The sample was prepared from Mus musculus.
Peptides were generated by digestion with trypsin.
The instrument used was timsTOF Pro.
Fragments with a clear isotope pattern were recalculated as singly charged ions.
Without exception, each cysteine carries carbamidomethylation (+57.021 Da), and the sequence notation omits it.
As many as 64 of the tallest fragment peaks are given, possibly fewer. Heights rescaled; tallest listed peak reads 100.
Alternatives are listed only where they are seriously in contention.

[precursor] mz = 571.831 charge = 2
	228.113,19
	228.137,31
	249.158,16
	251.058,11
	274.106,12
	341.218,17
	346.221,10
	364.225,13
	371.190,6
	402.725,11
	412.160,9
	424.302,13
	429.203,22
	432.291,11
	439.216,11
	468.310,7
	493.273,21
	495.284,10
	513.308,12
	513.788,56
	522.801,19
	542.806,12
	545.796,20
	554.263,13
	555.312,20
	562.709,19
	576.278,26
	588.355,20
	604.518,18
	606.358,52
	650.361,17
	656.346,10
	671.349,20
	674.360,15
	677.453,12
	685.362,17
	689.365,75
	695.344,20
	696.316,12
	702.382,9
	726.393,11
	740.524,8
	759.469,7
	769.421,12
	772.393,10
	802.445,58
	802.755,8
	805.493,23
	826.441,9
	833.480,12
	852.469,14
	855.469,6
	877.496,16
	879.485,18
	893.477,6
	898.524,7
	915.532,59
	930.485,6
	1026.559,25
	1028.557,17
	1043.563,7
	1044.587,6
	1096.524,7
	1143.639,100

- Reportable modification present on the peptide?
  No.

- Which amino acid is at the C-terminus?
  K (lysine).

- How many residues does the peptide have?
  9 residues.

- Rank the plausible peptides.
  1) VQLILHEYK: 99%

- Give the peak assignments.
  228.137 = b2, 341.218 = b3, 439.216 = y3, 493.273 = internal-ILHE, 513.788 = y8-17^2, 576.278 = y4, 671.349 = y5-18, 689.365 = y5, 802.445 = y6, 805.493 = a7, 833.480 = b7, 915.532 = y7, 1026.559 = y8-17